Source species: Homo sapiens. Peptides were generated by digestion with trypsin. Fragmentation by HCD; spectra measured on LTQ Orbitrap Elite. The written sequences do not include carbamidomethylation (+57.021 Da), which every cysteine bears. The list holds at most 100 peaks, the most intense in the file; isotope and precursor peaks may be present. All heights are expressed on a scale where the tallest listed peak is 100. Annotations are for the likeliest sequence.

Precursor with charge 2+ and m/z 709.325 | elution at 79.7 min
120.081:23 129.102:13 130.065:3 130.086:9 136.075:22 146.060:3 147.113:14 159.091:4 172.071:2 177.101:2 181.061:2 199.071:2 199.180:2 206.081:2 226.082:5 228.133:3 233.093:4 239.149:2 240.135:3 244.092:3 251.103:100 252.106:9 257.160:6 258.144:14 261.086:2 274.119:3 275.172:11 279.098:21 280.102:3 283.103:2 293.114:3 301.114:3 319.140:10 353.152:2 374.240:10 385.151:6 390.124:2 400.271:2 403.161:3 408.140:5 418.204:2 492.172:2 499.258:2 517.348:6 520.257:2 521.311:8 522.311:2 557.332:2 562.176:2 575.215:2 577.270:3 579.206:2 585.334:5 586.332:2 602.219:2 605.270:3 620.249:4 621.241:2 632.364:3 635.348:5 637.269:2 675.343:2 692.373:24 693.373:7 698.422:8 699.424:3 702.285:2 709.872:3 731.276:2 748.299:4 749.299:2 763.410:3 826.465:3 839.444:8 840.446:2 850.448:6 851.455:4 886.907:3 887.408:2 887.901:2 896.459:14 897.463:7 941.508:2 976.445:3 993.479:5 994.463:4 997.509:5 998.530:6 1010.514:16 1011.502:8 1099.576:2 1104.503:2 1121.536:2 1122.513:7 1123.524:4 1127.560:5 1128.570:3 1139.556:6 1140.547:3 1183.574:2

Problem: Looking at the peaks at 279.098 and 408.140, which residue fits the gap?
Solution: Spacing 129.042 -> glutamate (E), residue mass 129.043.

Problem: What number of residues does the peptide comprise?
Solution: Peptide length = 12 residues.

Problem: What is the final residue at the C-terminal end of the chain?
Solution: Lysine [K].

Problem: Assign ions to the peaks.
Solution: 147.113: y1 +K | 275.172: y2 +Q | 374.240: y3 +V | 521.311: y4 +F | 635.348: y5 +N | 692.373: y6 +G | 839.444: y7 +F | 896.459: y8 +G | 1010.514: y9 +N | 1139.556: y10 +E | 279.098: b2 +DY | 408.140: b3 +E | 579.206: b5 +NG | 129.102: y1-H2O | 130.086: y1-NH3 | 257.160: y2-H2O | 258.144: y2-NH3 | 675.343: y6-NH3 | 993.479: y9-NH3 | 1121.536: y10-H2O | 1122.513: y10-NH3 | 261.086: b2-H2O | 390.124: b3-H2O | 562.176: b5-NH3 | 251.103: a2 | 172.071: int(NG) | 226.082: int(EN-H2O) | 228.133: int(VQ) | 244.092: int(EN) | 283.103: int(ENG-H2O) | 293.114: int(YE) | 301.114: int(ENG) | 319.140: int(NGF) | 120.081: F immonium | 136.075: Y immonium | 252.106: a2 isotope | 280.102: b2 isotope | 522.311: y4 isotope | 693.373: y6 isotope | 840.446: y7 isotope | 897.463: y8 isotope | 1123.524: y10-NH3 isotope

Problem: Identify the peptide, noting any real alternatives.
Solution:
  DYENGFGNFVQK [secure]

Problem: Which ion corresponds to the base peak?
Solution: At m/z 251.103 the ion is a2, which denotes the first 2 residues (DY), charge 1+, minus CO.

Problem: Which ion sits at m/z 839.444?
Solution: m/z 839.444 is identified as y7, representing the last 7 residues (FGNFVQK), charge 1+.

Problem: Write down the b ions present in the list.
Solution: b2, b3 and b5.

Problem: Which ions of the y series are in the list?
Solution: y1, y2, y3, y4, y5, y6, y7, y8, y9 and y10.